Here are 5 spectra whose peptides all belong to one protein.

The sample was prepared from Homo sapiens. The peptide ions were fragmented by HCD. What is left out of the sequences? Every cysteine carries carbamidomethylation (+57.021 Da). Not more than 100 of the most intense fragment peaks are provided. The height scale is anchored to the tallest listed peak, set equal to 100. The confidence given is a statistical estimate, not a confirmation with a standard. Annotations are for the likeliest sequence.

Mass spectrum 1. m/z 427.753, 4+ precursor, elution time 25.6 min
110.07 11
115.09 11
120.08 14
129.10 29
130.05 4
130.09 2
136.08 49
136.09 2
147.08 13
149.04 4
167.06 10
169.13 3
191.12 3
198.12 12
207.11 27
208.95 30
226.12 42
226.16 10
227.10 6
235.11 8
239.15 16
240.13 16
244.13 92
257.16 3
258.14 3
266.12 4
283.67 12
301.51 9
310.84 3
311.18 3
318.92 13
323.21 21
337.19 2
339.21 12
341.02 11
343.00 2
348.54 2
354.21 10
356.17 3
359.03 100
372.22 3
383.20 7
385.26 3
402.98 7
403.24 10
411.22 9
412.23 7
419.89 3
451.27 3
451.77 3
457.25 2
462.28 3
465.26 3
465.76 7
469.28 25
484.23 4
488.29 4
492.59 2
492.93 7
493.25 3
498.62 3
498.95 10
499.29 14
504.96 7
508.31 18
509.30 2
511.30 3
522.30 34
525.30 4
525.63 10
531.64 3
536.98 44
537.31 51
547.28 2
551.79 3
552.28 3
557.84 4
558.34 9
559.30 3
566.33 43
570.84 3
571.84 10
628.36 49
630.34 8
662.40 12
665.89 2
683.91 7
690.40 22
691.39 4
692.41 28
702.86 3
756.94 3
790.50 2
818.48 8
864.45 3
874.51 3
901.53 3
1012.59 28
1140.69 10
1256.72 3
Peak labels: y1 = 147.08; y2 = 244.13; y3 = 372.22; y4 = 469.28; y5 = 566.33; y5^2 = 283.67; y11^2 = 628.36; y12^2 = 692.41; y14^3 = 536.98; y14^4 = 402.98; b10^2 = 571.84; y1-NH3 = 130.05; y2-H2O = 226.12; y2-NH3 = 227.10; y3-H2O = 354.21; y4-H2O = 451.27; y9-NH3 = 1012.59; a2 = 169.13; int(PPK) = 323.21; int(PER) = 383.20; int(KPER) = 511.30; int(PERPPL) = 690.40; y14^4 13C = 403.24; y14^3 13C = 537.31
Proposed peptide: VPQKPERPPLPPKPQ
Estimated confidence: confident, 99%

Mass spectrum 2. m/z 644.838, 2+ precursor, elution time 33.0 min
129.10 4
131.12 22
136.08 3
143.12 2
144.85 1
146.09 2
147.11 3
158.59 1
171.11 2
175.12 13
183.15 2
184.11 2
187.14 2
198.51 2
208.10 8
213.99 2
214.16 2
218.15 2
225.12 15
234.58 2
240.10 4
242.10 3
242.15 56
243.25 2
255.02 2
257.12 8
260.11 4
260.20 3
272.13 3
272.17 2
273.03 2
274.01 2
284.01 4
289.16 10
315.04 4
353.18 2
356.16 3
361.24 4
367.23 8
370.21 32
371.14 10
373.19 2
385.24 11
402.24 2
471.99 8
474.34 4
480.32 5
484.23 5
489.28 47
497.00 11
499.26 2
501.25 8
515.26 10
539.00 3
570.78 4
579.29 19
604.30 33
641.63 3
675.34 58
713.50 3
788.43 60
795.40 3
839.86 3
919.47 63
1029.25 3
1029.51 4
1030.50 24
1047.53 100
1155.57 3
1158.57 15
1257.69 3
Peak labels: y1 = 175.12; y2 = 289.16; y3 = 402.24; y4 = 489.28; y5 = 604.30; y6 = 675.34; y7 = 788.43; y8 = 919.47; y9 = 1047.53; b2 = 242.15; b3 = 370.21; b4 = 501.25; y2-NH3 = 272.13; y9-H2O = 1029.51; y9-NH3 = 1030.50; y9-H2O^2 = 515.26; y10-H2O^2 = 579.29; b2-NH3 = 225.12; b3-NH3 = 353.18; b4-NH3 = 484.23; a2 = 214.16; int(QQ) = 257.12; int(QM) = 260.11; int(QML) = 373.19
Proposed peptide: IQQMLADSINR
Estimated confidence: confident, 99%

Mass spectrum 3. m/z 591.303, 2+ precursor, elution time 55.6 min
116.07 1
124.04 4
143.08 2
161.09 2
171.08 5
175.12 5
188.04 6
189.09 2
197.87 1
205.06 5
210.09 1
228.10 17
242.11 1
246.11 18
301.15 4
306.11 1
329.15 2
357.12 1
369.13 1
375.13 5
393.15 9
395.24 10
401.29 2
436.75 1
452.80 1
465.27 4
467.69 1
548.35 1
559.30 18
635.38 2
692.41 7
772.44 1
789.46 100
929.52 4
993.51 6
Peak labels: y1 = 175.12; y3 = 401.29; y4 = 548.35; y5 = 635.38; y6 = 692.41; y7 = 789.46; y7^2 = 395.24; y9 = 993.51; b2 = 189.09; b3 = 246.11; b4 = 393.15; y7-NH3 = 772.44; y9-CH4SO = 929.52; b2-H2O = 171.08; b3-H2O = 228.10; b4-CH4SO = 329.15; b4-H2O = 375.13; a2 = 161.09; parent-CH4SO^2 = 559.30; int(GM[+15.9949]) = 205.06; int(PGS) = 242.11; int(TGM[+15.9949]) = 306.11
Proposed peptide: STGM[+15.9949]PGSFLIR
Estimated confidence: confident, 99%

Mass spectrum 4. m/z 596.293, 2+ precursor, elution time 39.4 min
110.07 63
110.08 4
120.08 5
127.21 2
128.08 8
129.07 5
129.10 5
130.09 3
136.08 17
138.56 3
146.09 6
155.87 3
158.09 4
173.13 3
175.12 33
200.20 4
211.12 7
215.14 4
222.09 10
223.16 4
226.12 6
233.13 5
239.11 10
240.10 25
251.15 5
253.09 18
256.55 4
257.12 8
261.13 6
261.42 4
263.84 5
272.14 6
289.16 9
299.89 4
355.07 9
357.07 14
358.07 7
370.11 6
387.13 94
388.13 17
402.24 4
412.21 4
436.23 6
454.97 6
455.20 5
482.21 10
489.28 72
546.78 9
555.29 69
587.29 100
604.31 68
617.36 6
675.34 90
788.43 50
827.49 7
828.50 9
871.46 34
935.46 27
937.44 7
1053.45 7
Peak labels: y1 = 175.12; y2 = 289.16; y3 = 402.24; y4 = 489.28; y5 = 604.31; y6 = 675.34; y7 = 788.43; y8 = 935.46; b2 = 257.12; y1-NH3 = 158.09; y2-NH3 = 272.14; y8-CH4SO = 871.46; b2-H2O = 239.11; b2-NH3 = 240.10; b3-NH3 = 387.13; parent-H2O^2 = 587.29; int(M[+15.9949]L-CO) = 233.13; int(M[+15.9949]L) = 261.13
Proposed peptide: QQM[+15.9949]LADSINR
Estimated confidence: confident, 99%

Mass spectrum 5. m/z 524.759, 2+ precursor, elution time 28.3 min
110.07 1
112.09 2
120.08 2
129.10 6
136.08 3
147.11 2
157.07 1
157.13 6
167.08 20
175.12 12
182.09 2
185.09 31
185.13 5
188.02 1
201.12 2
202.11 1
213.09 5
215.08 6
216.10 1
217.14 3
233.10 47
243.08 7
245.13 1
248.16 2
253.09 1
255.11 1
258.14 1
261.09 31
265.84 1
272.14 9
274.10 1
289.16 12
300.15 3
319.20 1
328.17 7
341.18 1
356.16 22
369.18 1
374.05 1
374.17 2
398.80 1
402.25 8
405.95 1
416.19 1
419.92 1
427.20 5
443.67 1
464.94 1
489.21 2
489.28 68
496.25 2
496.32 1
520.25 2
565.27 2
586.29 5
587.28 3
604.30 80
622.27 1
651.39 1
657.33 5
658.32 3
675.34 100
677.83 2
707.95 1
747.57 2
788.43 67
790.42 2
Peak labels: y1 = 175.12; y2 = 289.16; y3 = 402.25; y4 = 489.28; y5 = 604.30; y6 = 675.34; y7 = 788.43; b2 = 261.09; b3 = 374.17; y2-NH3 = 272.14; y5-H2O = 586.29; y5-NH3 = 587.28; y6-H2O = 657.33; y6-NH3 = 658.32; b2-H2O = 243.08; b3-H2O = 356.16; b4-H2O = 427.20; a2 = 233.10; int(LA-CO) = 157.13; int(LA) = 185.13; int(SI) = 201.12; int(ML-CO) = 217.14; int(ML) = 245.13; int(ADS) = 274.10; int(LAD) = 300.15; R-NH3 immonium = 112.09
Proposed peptide: Q[+0.9840]MLADSINR
Estimated confidence: confident, 99%

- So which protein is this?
  SH2 domain-containing protein 4A (SH2D4A, Q9H788).

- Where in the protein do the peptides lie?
  IQQMLADSINR (180-190), QQMLADSINR (181-190), QMLADSINR (182-190), VPQKPERPPLPPKPQ (279-293), STGMPGSFLIR (363-373).

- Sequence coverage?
  They cover 8% of the protein, 37 of its 454 residues.